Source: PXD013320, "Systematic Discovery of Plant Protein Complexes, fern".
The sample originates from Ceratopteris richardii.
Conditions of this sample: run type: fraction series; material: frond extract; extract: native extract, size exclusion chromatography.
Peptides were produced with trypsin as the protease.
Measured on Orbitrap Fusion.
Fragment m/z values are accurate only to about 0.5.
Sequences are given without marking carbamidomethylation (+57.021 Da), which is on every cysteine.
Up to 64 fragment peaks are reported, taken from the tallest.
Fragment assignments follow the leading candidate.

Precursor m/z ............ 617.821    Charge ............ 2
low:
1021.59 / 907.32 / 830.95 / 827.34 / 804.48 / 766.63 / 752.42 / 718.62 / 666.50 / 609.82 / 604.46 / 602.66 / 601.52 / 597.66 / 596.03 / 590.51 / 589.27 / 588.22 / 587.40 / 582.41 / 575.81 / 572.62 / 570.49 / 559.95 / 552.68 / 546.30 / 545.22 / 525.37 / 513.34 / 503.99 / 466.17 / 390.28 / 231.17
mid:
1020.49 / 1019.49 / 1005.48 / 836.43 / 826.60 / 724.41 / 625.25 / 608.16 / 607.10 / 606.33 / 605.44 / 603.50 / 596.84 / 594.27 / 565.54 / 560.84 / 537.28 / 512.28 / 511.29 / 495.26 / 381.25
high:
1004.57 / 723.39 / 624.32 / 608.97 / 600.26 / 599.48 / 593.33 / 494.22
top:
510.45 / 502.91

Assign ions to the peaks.
390.28 is y_3; 537.28 is y_4; 624.32 is y_5; 723.39 is y_6; 836.43 is y_7; 1004.57 is y_9; 502.91 is y_9++; 231.17 is b_2; 381.25 is b_4-H2O; 494.22 is b_5-H2O; 593.33 is b_6-H2O; 608.97 is parent-H2O++; 495.26 is b_5-H2O isotope; 594.27 is b_6-H2O isotope; 625.25 is y_5 isotope; 724.41 is y_6 isotope; 1005.48 is y_9 isotope

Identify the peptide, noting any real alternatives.
ETPALVSFNEK (confident, 99%)